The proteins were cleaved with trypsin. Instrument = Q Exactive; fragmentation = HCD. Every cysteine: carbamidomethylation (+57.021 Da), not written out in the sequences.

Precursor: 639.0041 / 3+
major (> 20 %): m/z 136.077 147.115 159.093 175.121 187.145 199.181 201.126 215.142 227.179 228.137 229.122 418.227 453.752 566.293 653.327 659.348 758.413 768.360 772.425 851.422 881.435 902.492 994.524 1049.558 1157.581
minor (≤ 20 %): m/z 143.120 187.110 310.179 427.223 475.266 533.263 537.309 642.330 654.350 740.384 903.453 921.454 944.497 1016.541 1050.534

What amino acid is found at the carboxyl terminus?
Lysine, K.

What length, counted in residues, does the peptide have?
17 amino acid residues.

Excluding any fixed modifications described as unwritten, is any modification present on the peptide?
No, none.

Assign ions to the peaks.
y1 +K 147.115, y2 +Y 310.179, y5 +GAQ 566.293, y6 +S 653.327, y7 +D 768.360, y8 +I 881.435, y9 +L 994.524, y10 +Y 1157.581, b2 +TL 215.142, b8 921.454, b7-H2O 740.384, b8-H2O 903.453, b9-H2O 1016.541, a2 187.145, immonium Y 136.077

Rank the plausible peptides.
TLSLDEVYLIDSGAQYK, probability 0.99

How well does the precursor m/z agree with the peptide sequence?
Error in ppm: +14.7 (calculated m/z 638.9947).

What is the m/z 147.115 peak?
The identity of the m/z 147.115 peak is y1: the last residue (K), charge 1+.

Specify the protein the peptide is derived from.
Xaa-Pro aminopeptidase 1 (XPNPEP1, Q9NQW7), residues 405 to 421.